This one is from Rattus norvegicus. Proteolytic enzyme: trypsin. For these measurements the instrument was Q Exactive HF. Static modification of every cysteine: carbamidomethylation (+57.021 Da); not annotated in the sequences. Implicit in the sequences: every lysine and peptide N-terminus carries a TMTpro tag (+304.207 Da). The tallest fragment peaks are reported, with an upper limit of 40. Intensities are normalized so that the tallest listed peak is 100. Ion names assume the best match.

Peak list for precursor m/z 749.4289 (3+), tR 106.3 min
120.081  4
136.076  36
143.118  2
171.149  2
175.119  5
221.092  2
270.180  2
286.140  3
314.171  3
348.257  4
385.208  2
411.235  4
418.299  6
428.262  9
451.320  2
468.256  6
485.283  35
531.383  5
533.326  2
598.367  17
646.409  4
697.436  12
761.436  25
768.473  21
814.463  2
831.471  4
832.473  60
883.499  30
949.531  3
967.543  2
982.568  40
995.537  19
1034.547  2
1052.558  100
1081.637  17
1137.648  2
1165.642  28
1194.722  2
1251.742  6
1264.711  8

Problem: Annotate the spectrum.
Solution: 175.12 y1 +R; 428.26 y4 +PGV; 485.28 y5 +G; 598.37 y6 +L; 697.44 y7 +V; 768.47 y8 +A; 883.50 y9 +D; 982.57 y10 +V; 1081.64 y11 +V; 1194.72 y12 +L; 1251.74 y13 +G; 418.30 b1 +L; 531.38 b2 +I; 646.41 b3 +D; 761.44 b4 +D; 832.47 b5 +A; 995.54 b6 +Y; 1052.56 b7 +G; 1165.64 b8 +L; 1264.71 b9 +V; 411.24 y4-NH3; 468.26 y5-NH3; 814.46 b5-H2O; 1034.55 b7-H2O; 967.54 a6; 1137.65 a8; 221.09 internal YG; 270.18 internal GLV; 286.14 internal VDA; 314.17 internal VVD; 385.21 internal VVDA; 136.08 imm Y

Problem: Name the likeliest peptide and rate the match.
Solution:
1. LIDDAYGLVVDAVLGPGVR, almost certain

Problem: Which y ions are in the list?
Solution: y1, y4, y5, y6, y7, y8, y9, y10, y11, y12 and y13.

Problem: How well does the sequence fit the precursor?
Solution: Theoretical m/z 749.4287; mass error +0.3 ppm.

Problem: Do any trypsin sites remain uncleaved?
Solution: Zero missed sites.

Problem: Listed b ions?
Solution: b1, b2, b3, b4, b5, b6, b7, b8 and b9.